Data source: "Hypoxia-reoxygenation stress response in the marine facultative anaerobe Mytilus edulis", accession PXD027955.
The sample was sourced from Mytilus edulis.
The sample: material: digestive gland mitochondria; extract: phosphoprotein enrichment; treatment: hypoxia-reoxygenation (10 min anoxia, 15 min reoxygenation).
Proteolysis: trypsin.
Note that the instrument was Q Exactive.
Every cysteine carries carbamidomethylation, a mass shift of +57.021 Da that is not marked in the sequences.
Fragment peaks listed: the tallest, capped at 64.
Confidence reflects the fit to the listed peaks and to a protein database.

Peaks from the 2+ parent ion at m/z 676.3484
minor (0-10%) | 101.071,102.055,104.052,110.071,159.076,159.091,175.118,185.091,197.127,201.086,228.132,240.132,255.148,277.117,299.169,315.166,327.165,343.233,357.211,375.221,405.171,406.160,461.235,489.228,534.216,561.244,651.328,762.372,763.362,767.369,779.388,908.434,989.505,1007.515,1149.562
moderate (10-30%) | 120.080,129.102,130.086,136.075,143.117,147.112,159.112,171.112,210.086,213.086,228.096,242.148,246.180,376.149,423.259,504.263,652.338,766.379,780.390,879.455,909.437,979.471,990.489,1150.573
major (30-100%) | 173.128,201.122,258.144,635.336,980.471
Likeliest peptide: ASSVQLMPDYLK (confidence 0.99)
PTMs: none; Elemental formula: C60H98N14O19S; Calculated mass: 1350.6853 Da; Precursor error: -2.3 ppm; Explained intensity: 33%; Cleavages seen: 7 of 11; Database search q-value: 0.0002; From protein: TRIB1_2 (MEDL_35368, A0A8S3SZ87); Taxon: Mytilus edulis; Observed mass: 1350.682 Da
Assigned peaks: 147.112 = y1, 423.259 = y3, 635.336 = y5, 766.379 = y6, 879.455 = y7, 1007.515 = y8, 504.263 = y8²⁺, 159.076 = b2, 129.102 = y1-H2O, 130.086 = y1-NH3, 989.505 = y8-H2O, 990.489 = y8-NH3, 228.096 = b3-H2O, 327.165 = b4-H2O, 315.166 = SVQ internal, 376.149 = PDY internal, 489.228 = PDYL internal, 101.071 = immonium Q, 104.052 = immonium M, 136.075 = immonium Y